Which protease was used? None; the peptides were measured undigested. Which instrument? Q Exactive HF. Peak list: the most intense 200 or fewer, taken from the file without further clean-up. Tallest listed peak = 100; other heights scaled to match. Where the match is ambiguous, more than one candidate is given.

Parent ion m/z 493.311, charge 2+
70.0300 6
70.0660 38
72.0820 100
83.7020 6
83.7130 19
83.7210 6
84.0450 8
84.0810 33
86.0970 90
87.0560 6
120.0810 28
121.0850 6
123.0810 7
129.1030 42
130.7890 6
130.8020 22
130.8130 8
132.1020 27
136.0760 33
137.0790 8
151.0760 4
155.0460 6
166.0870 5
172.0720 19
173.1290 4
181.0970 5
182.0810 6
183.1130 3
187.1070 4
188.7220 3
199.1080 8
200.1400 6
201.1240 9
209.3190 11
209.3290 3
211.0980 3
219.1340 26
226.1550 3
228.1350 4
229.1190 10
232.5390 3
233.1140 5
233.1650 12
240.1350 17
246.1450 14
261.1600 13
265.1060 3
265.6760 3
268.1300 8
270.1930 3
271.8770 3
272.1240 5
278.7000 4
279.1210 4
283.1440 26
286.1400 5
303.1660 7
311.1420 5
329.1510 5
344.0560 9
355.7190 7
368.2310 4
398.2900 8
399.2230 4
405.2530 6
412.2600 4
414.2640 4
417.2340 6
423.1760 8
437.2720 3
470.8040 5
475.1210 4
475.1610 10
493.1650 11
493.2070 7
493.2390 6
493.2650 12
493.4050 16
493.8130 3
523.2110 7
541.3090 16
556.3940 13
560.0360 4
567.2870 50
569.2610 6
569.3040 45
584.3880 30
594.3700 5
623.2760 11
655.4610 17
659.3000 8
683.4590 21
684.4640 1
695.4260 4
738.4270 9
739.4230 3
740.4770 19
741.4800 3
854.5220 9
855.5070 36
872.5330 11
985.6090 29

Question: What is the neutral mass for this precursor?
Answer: It is 984.607 Da, since (m/z − 1.00728) × 2 gives that value.

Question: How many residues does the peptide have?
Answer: Residues: 9.

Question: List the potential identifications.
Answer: {"RLKSVVGNL": "very strong"}

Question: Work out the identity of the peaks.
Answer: 132.1020 (y1), 246.1450 (y2), 303.1660 (y3), 270.1930 (b2), 398.2900 (b3), 584.3880 (b5), 683.4590 (b6), 740.4770 (b7), 854.5220 (b8), 228.1350 (y2-H2O), 229.1190 (y2-NH3), 286.1400 (y3-NH3), 556.3940 (a5), 655.4610 (a6), 72.0820 (imm V), 84.0810 (imm K-NH3), 86.0970 (imm L/I), 87.0560 (imm N), 684.4640 (b6 13C), 741.4800 (b7 13C)